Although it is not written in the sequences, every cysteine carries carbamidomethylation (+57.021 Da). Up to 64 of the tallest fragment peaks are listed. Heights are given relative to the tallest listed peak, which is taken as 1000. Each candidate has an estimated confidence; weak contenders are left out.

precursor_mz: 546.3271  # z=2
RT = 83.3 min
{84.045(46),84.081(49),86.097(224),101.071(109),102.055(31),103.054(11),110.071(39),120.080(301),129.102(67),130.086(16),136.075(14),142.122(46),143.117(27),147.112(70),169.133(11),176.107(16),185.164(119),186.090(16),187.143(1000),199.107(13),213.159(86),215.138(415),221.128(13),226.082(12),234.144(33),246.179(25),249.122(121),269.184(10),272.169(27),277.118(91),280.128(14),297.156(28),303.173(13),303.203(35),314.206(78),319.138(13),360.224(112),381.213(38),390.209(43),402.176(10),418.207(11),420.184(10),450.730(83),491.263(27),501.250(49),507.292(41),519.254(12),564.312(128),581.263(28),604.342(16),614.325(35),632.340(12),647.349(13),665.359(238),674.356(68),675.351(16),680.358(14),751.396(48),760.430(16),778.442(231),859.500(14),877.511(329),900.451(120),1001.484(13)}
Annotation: imm K-NH3 84.08, imm L/I 86.10, imm F 120.08, y1-H2O 129.10, y1-NH3 130.09, y1 147.11, internal IV-CO 185.16, a2 187.14, internal IV 213.16, b2 215.14, y2 246.18, y3 303.20, b3 314.21, internal GFGG 319.14, y4 360.22, y8-NH3²⁺ 381.21, y5 507.29, y6 564.31, y7-H2O 647.35, y7 665.36, y8-H2O 760.43, y8 778.44, y9-H2O 859.50, y9 877.51
Best hit: TIVLTGFGGVK, probability 99%
Calculated mass: 1090.6386 Da
Matched intensity: 73%
Bond coverage: 9 of 10
Protein: Synaptic vesicle membrane protein VAT-1,Synaptic vesicle membrane protein VAT-1 homolog-like,Synaptic vesicle membrane protein VAT-1 homolog (MEDL_11557, A0A8S3QJV3)
Precursor neutral mass: 1090.640 Da
Order not shown by the fragments: T1-I2

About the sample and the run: The sample comes from Mytilus edulis. Sample details: material: digestive gland mitochondria; extract: phosphoprotein enrichment; treatment: normoxic control. Protease: trypsin. Data acquired on Q Exactive.